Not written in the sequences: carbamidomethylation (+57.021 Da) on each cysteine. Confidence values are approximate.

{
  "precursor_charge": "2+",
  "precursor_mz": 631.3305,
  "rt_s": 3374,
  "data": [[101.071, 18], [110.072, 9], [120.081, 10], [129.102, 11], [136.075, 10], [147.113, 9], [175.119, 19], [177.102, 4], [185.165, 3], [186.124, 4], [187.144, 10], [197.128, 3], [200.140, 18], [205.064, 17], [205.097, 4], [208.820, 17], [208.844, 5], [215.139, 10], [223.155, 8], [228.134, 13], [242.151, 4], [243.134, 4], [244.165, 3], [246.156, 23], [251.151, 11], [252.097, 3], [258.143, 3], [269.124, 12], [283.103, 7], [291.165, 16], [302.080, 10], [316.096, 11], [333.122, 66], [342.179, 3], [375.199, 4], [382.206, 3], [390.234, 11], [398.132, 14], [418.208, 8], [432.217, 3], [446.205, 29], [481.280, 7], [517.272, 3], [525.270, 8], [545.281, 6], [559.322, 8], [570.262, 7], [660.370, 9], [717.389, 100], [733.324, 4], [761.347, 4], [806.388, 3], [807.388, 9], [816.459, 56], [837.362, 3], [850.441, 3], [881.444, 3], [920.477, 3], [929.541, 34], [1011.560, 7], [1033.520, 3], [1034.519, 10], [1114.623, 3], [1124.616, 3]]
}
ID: M[Oxidation]GQLVGTIAAER
Probability correct: 0.99
Not ruled out: none
Modifications: oxidation on M1
Calculated mass: 1260.6496 Da
Bonds covered: 9 of 11
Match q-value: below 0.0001
Order taken from the database: I8-A9, A10-E11
Fragment annotation:
m/z 101.071: imm(Q)
m/z 175.119: y1
m/z 187.144: internal TI-CO
m/z 197.128: internal TI-H2O
m/z 205.064: b2
m/z 215.139: internal TI
m/z 242.151: internal QL
m/z 258.143: internal VGT
m/z 269.124: b3-CH4SO
m/z 316.096: b3-NH3
m/z 333.122: b3
m/z 375.199: y3
m/z 382.206: b4-CH4SO
m/z 446.205: b4
m/z 481.280: b5-CH4SO
m/z 559.322: y5
m/z 660.370: y6
m/z 717.389: y7
m/z 816.459: y8
m/z 929.541: y9
m/z 1114.623: y11

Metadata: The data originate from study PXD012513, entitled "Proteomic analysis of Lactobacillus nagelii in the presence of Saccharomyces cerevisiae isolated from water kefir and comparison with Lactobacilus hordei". Proteins were digested with trypsin. Fragmentation: HCD; instrument: Q Exactive HF.